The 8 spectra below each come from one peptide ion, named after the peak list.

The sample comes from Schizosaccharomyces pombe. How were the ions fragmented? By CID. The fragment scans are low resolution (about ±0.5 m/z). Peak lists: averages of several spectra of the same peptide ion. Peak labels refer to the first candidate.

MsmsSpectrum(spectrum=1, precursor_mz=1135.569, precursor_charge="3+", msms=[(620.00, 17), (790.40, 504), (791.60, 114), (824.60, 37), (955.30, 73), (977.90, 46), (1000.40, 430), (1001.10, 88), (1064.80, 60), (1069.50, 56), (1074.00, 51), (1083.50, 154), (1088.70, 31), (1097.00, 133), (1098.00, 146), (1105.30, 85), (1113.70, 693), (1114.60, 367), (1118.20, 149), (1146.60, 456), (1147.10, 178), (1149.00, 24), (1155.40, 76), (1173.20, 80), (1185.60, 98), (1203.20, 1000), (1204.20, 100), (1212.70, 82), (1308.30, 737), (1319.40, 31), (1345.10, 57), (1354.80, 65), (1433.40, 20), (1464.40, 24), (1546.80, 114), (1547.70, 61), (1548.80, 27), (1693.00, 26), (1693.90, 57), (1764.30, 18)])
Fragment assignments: 790.40 = y8, 1000.40 = y10 +PI, 1113.70 = y11 +I, 1212.70 = y12 +V, 1173.20 = y23++, 1354.80 = y26++ +EFS, 1433.40 = b12, 1546.80 = b13 +I, 1097.00 = b20++, 1146.60 = b21++ +V, 1203.20 = b22++ +I, 1308.30 = b24++ +PI, 1155.40 = b10-H2O, 791.60 = y8 M+1, 1114.60 = y11 M+1, 1547.70 = b13 M+1
Candidates, best first:
  FGM[Oxidation]TM[Oxidation]PEFSLLFIM[Oxidation]ASGNGLVIPIPGSTSVSR	0.90
Mods: oxidation on M3, oxidation on M5 and oxidation on M14
Theoretical neutral mass: 3403.6866 Da
Share of listed intensity explained: 75%
From protein: Pyridoxal reductase (plr1, O14295)
Stretches of unproven order: F1-P6, E7-S9, L10-F12, M14-L20, P23-I24, P25-R32

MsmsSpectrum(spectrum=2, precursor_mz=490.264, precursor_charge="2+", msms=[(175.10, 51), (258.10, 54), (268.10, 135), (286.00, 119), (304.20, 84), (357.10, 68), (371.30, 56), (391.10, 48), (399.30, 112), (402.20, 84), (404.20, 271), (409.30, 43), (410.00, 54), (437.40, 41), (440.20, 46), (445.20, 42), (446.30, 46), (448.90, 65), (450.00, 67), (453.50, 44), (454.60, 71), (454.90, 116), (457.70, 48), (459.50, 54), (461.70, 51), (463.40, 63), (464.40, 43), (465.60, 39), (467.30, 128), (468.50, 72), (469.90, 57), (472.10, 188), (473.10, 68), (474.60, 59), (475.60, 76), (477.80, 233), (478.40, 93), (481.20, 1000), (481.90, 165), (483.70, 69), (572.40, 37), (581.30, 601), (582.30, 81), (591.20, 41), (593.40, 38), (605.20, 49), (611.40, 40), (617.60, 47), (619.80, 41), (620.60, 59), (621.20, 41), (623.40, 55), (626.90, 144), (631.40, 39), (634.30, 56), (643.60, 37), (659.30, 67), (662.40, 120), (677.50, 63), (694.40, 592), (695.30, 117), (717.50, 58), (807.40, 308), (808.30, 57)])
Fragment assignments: 175.10 = y1 +R, 304.20 = y2 +E, 467.30 = y3 +Y, 581.30 = y4 +N, 694.40 = y5 +L, 807.40 = y6 +I, 404.20 = y6++, 454.90 = y7++ +T, 399.30 = b4, 268.10 = b3-H2O, 659.30 = b6-NH3, 371.30 = a4, 481.20 = precursor-H2O++, 582.30 = y4 M+1, 695.30 = y5 M+1, 808.30 = y6 M+1
Candidates, best first:
  ATILNYER	0.99
Mods: none
Theoretical neutral mass: 978.5134 Da
Share of listed intensity explained: 54%
From protein: Protein csx2 (csx2, Q9UUE2)
Stretches of unproven order: none

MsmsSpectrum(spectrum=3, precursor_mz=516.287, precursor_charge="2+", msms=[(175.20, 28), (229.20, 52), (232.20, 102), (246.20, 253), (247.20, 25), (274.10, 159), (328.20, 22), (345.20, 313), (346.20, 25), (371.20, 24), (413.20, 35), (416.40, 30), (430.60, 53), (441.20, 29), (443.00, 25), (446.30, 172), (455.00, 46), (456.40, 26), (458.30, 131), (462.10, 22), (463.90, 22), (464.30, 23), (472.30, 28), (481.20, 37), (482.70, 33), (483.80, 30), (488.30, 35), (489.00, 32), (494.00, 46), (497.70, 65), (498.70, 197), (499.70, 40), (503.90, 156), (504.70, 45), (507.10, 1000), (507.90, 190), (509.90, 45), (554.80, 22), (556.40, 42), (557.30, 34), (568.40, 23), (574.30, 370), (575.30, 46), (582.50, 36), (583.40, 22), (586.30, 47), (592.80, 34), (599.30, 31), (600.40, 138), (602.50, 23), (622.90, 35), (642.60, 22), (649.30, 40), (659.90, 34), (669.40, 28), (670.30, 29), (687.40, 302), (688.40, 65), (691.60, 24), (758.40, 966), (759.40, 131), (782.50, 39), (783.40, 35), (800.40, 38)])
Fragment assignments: 175.20 = y1 +R, 232.20 = y2 +G, 446.30 = y4 +TI, 574.30 = y5 +Q, 687.40 = y6 +I, 758.40 = y7 +A, 274.10 = b2 +C[Carbamidomethyl]I, 458.30 = b4 +AI, 586.30 = b5 +Q, 800.40 = b7 +TI, 556.40 = y5-H2O, 782.50 = b7-H2O, 246.20 = a2, 345.20 = y3 or b3, 507.10 = precursor-H2O++, 575.30 = y5 M+1, 688.40 = y6 M+1, 759.40 = y7 M+1
Candidates, best first:
  C[Carbamidomethyl]IAIQTIGR	0.99
Mods: carbamidomethylation on C1
Theoretical neutral mass: 1030.5593 Da
Share of listed intensity explained: 67%
From protein: RNA polymerase II-associated protein rba50 (rba50, O43088)
Stretches of unproven order: C1-I2, T6-I7

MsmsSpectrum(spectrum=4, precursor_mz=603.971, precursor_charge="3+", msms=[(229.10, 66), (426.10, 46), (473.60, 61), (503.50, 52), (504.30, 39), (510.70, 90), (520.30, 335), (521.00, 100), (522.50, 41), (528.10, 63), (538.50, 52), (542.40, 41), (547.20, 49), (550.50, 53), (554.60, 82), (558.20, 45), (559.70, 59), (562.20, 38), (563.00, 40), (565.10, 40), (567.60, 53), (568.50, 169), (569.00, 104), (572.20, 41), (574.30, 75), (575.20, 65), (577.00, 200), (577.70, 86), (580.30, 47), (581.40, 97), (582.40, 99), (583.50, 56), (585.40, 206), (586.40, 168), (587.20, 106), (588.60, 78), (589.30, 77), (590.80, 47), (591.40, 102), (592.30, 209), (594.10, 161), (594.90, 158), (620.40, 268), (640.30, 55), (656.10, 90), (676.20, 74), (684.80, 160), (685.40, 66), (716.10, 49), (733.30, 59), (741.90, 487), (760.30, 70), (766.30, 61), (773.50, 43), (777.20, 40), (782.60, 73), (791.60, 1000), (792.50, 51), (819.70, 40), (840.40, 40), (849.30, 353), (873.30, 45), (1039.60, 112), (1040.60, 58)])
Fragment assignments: 1039.60 = y9, 520.30 = y9++, 577.00 = y10++ +I, 620.40 = y11++ +S, 684.80 = y12++ +E, 741.90 = y13++ +N, 791.60 = y14++ +V, 849.30 = y15++ +D, 229.10 = b2 +ID, 640.30 = b6-H2O, 1040.60 = y9 M+1
Candidates, best first:
  IDVNESIPENSTLHNK	0.90
Mods: none
Theoretical neutral mass: 1808.8905 Da
Share of listed intensity explained: 44%
From protein: Mitophagy receptor atg43 (atg43, O13709)
Stretches of unproven order: P8-K16

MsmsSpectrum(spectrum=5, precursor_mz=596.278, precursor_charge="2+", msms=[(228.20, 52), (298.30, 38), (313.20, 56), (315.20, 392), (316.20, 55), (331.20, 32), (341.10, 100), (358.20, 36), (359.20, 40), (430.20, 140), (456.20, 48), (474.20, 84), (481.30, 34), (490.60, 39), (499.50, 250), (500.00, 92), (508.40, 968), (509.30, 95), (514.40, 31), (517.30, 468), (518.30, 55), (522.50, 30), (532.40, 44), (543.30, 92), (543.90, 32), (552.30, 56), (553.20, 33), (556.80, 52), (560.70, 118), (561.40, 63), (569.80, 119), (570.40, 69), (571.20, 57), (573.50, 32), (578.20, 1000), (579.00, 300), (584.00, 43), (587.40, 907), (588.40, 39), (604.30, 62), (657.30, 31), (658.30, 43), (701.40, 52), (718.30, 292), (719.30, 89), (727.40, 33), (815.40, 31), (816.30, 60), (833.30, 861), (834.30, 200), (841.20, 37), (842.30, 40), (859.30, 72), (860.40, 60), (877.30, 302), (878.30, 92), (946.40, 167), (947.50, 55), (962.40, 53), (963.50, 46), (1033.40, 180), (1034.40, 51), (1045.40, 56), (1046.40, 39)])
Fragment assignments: 315.20 = y3 +PAK, 430.20 = y4 +D, 517.30 = y5 +S, 604.30 = y6 +S, 718.30 = y7 +N, 833.30 = y8 +D, 946.40 = y9 +I, 1033.40 = y10 +S, 560.70 = y11++ +S, 359.20 = b4, 474.20 = b5 +D, 877.30 = b9, 1045.40 = b11 +PA, 815.40 = y8-H2O, 816.30 = y8-NH3, 508.40 = y10-H2O++, 228.20 = b3-H2O, 341.10 = b4-H2O, 456.20 = b5-H2O, 657.30 = b7-H2O, 658.30 = b7-NH3, 859.30 = b9-H2O, 331.20 = a4, 587.40 = precursor-H2O++, 518.30 = y5 M+1, 719.30 = y7 M+1, 834.30 = y8 M+1, 878.30 = b9 M+1, 947.50 = y9 M+1, 1034.40 = y10 M+1, 1046.40 = b11 M+1
Candidates, best first:
  ASSIDNSSDPAK	0.99
Mods: none
Theoretical neutral mass: 1190.5415 Da
Share of listed intensity explained: 66%
From protein: Probable T-complex protein 1 subunit beta (cct2, Q10147)
Stretches of unproven order: P10-A11

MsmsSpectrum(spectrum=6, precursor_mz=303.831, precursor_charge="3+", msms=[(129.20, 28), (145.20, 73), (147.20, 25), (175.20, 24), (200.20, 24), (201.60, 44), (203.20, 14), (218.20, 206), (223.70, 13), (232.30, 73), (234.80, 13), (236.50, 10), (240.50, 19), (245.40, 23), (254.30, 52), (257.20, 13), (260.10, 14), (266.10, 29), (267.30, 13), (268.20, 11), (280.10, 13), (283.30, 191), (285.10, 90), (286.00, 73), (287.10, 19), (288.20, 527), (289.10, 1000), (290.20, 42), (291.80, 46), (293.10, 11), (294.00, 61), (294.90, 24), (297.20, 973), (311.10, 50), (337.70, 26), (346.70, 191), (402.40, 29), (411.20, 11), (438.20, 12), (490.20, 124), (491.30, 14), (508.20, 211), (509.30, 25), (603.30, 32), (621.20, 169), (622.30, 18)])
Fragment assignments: 147.20 = y1 +K, 218.20 = y2 +A, 289.10 = y3 +A, 145.20 = y3++, 402.40 = y4 +L, 201.60 = y4++, 245.40 = y5++ +S, 508.20 = b5, 621.20 = b6 +L, 311.10 = b6++, 346.70 = b7++ +A, 129.20 = y1-H2O, 200.20 = y2-H2O, 490.20 = b5-H2O, 603.30 = b6-H2O, 491.30 = b5-H2O M+1, 509.30 = b5 M+1, 622.30 = b6 M+1
Candidates, best first:
  E[Glu->pyro-Glu]AHTSLAAK	0.99
Mods: cyclisation to pyroglutamate on E1
Theoretical neutral mass: 908.4716 Da
Share of listed intensity explained: 49%
From protein: Fatty acid synthase subunit beta (fas1, Q9UUG0)
Stretches of unproven order: E1-T4

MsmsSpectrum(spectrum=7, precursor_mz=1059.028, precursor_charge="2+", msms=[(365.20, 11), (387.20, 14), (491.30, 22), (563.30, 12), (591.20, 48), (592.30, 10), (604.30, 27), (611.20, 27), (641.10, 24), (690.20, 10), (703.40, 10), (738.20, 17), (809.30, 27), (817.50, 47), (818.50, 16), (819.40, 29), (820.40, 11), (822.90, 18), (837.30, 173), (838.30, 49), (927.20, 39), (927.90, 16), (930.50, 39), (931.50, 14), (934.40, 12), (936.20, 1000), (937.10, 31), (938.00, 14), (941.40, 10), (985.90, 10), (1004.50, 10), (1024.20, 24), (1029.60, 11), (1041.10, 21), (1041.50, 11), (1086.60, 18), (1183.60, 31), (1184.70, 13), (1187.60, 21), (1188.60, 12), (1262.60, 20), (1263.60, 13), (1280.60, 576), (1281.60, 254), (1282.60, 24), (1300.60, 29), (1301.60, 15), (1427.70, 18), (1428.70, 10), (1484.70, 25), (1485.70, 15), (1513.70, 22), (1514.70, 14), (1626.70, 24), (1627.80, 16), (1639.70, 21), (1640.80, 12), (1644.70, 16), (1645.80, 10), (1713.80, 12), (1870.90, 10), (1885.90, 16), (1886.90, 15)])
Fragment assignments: 491.30 = y5, 604.30 = y6 +L, 817.50 = y8 +NV, 930.50 = y9 +I, 1183.60 = y12 +PGV, 1280.60 = y13 +P, 641.10 = y13++, 1484.70 = y15 +GF, 936.20 = y18++ +PEC[Carbamidomethyl], 837.30 = b7, 1187.60 = b11, 1300.60 = b12 +I, 1513.70 = b14 +NV, 1713.80 = b16 +LS, 1885.90 = b18 +GD, 819.40 = b7-H2O, 809.30 = a7, 818.50 = y8 M+1, 820.40 = b7-H2O M+1, 838.30 = b7 M+1, 931.50 = y9 M+1, 1184.70 = y12 M+1, 1188.60 = b11 M+1, 1281.60 = y13 M+1, 1301.60 = b12 M+1, 1514.70 = b14 M+1, 1886.90 = b18 M+1
Candidates, best first:
  FVPEC[Carbamidomethyl]GFPPGVINVLSGDGR	0.99
Mods: carbamidomethylation on C5
Theoretical neutral mass: 2116.0412 Da
Share of listed intensity explained: 81%
From protein: Putative aldehyde dehydrogenase-like protein C9E9.09c (SPAC9E9.09c, O14293)
Stretches of unproven order: F1-V2, P3-C5, G6-F7, P9-V11, N13-V14, G17-D18, G19-R20

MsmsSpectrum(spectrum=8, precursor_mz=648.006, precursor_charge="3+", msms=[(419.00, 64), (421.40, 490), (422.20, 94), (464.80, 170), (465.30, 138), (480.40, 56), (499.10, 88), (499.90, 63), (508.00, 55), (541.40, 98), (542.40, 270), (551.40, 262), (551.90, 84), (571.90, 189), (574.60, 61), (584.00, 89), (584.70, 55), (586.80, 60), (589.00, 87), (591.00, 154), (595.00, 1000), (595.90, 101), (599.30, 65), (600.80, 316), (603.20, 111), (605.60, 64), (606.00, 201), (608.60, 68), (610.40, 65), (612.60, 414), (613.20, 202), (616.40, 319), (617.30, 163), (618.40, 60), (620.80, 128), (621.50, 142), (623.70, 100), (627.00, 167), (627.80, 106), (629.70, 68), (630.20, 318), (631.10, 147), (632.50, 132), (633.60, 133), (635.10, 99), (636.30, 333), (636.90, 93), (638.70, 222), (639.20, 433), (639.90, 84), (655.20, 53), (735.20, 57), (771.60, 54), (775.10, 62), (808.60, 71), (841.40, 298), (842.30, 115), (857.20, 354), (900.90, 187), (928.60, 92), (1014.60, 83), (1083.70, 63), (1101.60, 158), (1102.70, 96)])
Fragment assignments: 616.40 = y6, 841.40 = y8 +PQ, 421.40 = y8++, 928.60 = y9 +S, 464.80 = y9++, 608.60 = y12++ +TSV, 735.20 = y14++ +RP, 808.60 = y15++ +F, 857.20 = y16++ +P, 571.90 = y16+++, 900.90 = y17++ +S, 600.80 = y17+++, 630.20 = b6, 1014.60 = b10, 508.00 = b10++, 1101.60 = b11 +S, 551.40 = b11++, 542.40 = b11-H2O++, 591.00 = b12-H2O++, 617.30 = y6 M+1, 631.10 = b6 M+1, 842.30 = y8 M+1, 1102.70 = b11 M+1
Candidates, best first:
  AASPFRPTSVSPQPSSPTK	0.99
Mods: none
Theoretical neutral mass: 1940.9956 Da
Share of listed intensity explained: 43%
From protein: Probable Rho-GTPase-activating protein 7 (rga7, O94466)
Stretches of unproven order: T8-V10, P12-Q13, P14-K19